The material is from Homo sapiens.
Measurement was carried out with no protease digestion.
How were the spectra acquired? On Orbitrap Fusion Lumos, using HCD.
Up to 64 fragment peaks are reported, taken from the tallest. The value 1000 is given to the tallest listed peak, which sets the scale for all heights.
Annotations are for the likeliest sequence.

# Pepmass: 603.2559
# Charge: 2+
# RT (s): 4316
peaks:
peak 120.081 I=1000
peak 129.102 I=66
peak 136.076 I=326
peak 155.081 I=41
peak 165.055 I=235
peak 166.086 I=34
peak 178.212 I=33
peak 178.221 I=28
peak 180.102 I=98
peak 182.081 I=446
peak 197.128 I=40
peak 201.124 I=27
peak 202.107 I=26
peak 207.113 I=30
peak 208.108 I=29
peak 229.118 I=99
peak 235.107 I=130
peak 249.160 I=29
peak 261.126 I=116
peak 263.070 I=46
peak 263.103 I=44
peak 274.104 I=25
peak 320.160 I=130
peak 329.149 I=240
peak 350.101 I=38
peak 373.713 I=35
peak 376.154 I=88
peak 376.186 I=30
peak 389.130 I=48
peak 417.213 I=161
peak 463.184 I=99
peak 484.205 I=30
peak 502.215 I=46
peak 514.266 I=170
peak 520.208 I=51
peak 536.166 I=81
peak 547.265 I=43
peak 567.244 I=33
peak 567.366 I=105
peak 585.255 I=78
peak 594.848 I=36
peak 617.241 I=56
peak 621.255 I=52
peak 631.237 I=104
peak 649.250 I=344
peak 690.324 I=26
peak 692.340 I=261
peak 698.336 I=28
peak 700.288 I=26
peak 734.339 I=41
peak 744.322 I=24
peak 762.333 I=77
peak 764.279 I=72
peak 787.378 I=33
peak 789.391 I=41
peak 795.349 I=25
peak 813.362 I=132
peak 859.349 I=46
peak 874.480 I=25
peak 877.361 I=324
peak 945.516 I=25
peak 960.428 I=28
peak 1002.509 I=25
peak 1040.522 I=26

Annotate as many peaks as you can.
* 120.081 = Imm-F
* 136.076 = Imm-Y
* 182.081 = y1
* 197.128 = b2-CH4SO
* 201.124 = internal LD-CO
* 229.118 = internal LD
* 235.107 = internal DF-CO
* 261.126 = b2
* 263.070 = internal M[Oxidation]D
* 263.103 = internal DF
* 274.104 = internal SGE
* 329.149 = y2
* 350.101 = internal M[Oxidation]DS
* 376.154 = b3
* 376.186 = internal LDF
* 389.130 = internal DSGE
* 463.184 = b4
* 520.208 = b5
* 585.255 = b6-CH4SO
* 621.255 = a6
* 631.237 = b6-H2O
* 649.250 = b6
* 698.336 = b7-CH4SO
* 734.339 = a7
* 744.322 = b7-H2O
* 762.333 = b7
* 813.362 = b8-CH4SO
* 859.349 = b8-H2O
* 877.361 = b8
* 960.428 = b9-CH4SO

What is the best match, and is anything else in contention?
IM[Oxidation]DSGELDFY (prob. 99%)

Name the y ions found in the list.
y1 and y2.

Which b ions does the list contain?
b2, b3, b4, b5, b6, b7 and b8.

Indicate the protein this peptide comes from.
Glucocorticoid modulatory element-binding protein 2 (GMEB2, Q9UKD1), residues 156 to 165.

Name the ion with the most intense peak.
The peak at m/z 120.081 is Imm-F: the immonium ion of phenylalanine.